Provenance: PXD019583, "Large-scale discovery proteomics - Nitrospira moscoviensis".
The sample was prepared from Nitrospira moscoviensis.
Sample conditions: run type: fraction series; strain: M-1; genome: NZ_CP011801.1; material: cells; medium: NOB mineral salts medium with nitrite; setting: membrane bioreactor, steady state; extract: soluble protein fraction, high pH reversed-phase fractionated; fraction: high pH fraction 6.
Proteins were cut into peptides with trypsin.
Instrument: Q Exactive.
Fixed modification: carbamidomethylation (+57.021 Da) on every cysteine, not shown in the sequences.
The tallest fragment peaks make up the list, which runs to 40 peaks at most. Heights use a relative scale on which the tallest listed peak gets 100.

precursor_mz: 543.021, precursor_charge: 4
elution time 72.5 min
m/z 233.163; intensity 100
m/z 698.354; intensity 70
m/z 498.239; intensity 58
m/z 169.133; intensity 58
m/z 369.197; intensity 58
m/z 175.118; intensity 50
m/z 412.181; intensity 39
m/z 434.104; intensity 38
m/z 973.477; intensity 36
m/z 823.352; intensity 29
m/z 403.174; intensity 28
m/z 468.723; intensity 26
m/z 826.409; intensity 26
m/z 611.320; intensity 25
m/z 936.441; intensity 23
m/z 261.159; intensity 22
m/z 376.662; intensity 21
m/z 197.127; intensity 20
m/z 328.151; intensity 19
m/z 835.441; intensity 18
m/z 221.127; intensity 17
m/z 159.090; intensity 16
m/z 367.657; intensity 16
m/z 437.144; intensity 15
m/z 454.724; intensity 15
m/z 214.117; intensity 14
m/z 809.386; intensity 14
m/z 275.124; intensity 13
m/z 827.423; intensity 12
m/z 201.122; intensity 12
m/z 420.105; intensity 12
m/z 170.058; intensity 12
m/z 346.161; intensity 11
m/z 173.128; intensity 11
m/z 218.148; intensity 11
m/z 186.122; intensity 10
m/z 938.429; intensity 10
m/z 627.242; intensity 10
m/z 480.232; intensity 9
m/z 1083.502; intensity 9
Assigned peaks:
* 169.133 = internal PV-28
* 173.128 = internal SL-28
* 175.118 = y1
* 197.127 = internal PV
* 201.122 = internal SL
* 233.163 = a2
* 261.159 = b2
* 369.197 = y3
* 480.232 = y4-18
* 498.239 = y4
* 611.320 = y5
* 698.354 = y6
* 809.386 = y7-17
* 826.409 = y7
* 973.477 = y8
* 1083.502 = b10
Possible peptides:
#1 IFPVDSEHSAIFQSLEGHR: 99%
Bonds covered: 9 of 18
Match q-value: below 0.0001
Source protein: 1-deoxy-D-xylulose 5-phosphate reductoisomerase (dxr, A0A0K2GA35)
Residues: 144-162
Species: Nitrospira moscoviensis
Precursor neutral mass: 2168.055 Da
Residues whose order the peaks leave open: I1-F2, P3-A10, G17-H18